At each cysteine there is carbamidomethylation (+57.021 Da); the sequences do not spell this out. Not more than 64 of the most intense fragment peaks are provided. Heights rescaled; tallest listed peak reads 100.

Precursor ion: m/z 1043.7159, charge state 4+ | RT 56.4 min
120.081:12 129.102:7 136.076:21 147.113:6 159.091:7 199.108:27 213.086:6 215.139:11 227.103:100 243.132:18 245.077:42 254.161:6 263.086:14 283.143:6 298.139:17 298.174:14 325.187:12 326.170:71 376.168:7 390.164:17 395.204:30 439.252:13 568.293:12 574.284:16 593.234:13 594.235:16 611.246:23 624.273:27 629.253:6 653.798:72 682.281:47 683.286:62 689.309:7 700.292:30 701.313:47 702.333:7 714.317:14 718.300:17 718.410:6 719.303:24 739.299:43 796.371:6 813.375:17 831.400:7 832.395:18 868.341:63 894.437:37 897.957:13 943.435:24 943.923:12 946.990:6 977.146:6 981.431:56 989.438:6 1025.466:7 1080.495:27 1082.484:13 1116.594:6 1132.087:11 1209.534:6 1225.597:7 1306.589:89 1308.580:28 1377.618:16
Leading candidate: DFGLCKEGISDGATM(+15.99)KTFCGTPEYLAPEVLEDNDYGR, probability 90%
Modified residues: oxidation on M15; Chemical formula: C179H271N45O64S3; Mass error: -3.6 ppm; Intensity explained: 44%; Protein match: RAC-beta serine/threonine-protein kinase (AKT2, P31751); Residues: 293-329
Assigned peaks:
395.204 y(3)
624.273 y(5)
739.299 y(6)
868.341 y(7)
981.431 y(8)
1080.495 y(9)
1209.534 y(10)
1306.589 y(11)
653.798 y(11)^2
1377.618 y(12)
689.309 y(12)^2
593.234 b(5)
298.139 APE internal
326.170 PEV internal
390.164 PEY internal
439.252 PEVL internal
568.293 PEVLE internal
574.284 PEYLA internal
120.081 imm. F
136.076 imm. Y

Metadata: The sample was prepared from Homo sapiens. MS/MS fragmentation: HCD.